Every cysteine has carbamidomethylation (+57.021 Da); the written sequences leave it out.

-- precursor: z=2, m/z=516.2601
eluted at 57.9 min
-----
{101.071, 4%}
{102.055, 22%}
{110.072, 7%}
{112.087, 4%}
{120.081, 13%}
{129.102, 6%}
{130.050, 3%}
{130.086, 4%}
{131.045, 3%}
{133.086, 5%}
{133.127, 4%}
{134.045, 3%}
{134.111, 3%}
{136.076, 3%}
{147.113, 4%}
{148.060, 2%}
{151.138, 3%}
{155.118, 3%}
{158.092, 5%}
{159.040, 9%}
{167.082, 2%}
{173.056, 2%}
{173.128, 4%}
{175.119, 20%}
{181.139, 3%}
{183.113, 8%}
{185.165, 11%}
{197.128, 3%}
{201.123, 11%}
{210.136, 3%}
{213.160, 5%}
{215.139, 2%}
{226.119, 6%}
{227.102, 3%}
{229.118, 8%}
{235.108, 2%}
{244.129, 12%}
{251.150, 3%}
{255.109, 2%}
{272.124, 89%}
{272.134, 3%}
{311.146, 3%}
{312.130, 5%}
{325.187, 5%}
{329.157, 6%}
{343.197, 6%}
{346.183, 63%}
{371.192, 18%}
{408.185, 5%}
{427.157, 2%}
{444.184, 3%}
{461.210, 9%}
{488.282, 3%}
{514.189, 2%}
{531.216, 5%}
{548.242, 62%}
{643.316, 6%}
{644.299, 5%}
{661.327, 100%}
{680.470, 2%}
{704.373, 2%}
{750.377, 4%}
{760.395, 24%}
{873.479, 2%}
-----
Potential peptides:
1) (+43.01)-DLVLSDGNR [very strong]
Modifications: carbamylation on the N-terminus
Chemical formula: C41H70N14O17
Calculated mass: 1030.5043 Da
Error: +1.3 ppm
Bonds covered: 7 of 8
Observed mass: 1030.506 Da
Order not fixed by the main ion series: G7-N8
Peak labels: 112.087 -> immonium R-NH3, 131.045 -> a1, 158.092 -> y1-NH3, 159.040 -> b1, 173.056 -> int(DG), 173.128 -> int(LS-CO), 175.119 -> y1, 183.113 -> int(LS-H2O), 185.165 -> int(LV-CO), 201.123 -> int(LS), 213.160 -> int(LV), 244.129 -> a2, 272.124 -> b2, 272.134 -> y2-NH3, 329.157 -> y3-NH3, 343.197 -> a3, 346.183 -> y3, 371.192 -> b3, 444.184 -> y4-NH3, 461.210 -> y4, 531.216 -> y5-NH3, 548.242 -> y5, 643.316 -> y6-H2O, 644.299 -> y6-NH3, 661.327 -> y6, 760.395 -> y7, 873.479 -> y8

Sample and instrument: Origin (species): Homo sapiens. Proteins were digested with trypsin. Peptides were fragmented with HCD.